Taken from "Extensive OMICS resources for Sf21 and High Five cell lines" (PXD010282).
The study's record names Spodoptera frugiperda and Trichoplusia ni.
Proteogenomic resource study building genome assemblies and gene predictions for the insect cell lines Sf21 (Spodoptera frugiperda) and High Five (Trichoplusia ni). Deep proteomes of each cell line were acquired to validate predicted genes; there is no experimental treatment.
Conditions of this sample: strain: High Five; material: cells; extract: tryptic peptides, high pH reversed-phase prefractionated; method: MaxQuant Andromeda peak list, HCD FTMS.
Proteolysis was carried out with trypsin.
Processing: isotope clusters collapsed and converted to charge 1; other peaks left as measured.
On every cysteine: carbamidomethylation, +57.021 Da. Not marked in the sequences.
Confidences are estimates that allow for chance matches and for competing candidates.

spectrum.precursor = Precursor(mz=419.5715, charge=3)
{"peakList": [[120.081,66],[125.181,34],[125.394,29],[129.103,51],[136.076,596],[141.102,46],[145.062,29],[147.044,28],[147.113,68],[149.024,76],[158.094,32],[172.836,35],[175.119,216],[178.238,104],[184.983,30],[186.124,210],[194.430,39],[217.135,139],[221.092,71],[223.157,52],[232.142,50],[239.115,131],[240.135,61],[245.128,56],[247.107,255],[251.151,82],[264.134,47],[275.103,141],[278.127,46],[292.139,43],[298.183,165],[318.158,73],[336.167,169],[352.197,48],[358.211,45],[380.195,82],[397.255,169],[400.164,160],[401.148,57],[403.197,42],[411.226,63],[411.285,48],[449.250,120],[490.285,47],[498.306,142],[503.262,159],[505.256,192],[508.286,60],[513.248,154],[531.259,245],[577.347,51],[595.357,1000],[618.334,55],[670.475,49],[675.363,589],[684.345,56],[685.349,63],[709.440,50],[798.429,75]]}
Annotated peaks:
mz,ion
595.36,y5
136.08,immonium Y
531.26,b5-H2O
336.17,internal PTH
397.26,y3
298.18,y5++
498.31,y4
275.10,b2-NH3
449.25,internal LPTH
318.16,internal PTH-H2O
147.11,y1
129.10,y1-H2O
577.35,y5-H2O
352.20,internal THL
264.13,a2
What it could be: {"QYGSILPTHLK": 0.90}
Mods: none; Precursor mass error: +0.2 ppm; Cleavages seen: 4 of 10; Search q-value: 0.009; Residues whose order the peaks leave open: Q1-L6, H9-L10